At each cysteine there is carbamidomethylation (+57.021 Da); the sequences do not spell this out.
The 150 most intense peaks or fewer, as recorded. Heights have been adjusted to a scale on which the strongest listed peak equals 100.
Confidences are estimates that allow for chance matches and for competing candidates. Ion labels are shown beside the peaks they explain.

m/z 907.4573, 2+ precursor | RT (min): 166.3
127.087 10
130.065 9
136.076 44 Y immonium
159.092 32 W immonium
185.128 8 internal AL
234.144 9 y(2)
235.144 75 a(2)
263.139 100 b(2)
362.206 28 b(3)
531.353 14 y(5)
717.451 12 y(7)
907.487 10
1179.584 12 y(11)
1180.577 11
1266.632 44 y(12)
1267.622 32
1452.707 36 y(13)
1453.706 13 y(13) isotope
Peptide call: YVVWSSDMESVALLSK (fairly confident, 90%)
Calculated mass: 1812.8968 Da
Precursor mass error: +1.8 ppm
Share of listed intensity explained: 86%
Bond coverage: 7 of 15
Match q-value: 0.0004
Residues whose order the peaks leave open: Y1-V2, S6-E9, S10-V11, A12-L14, S15-K16

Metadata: Proteolytic enzyme: trypsin. Acquired on Q Exactive.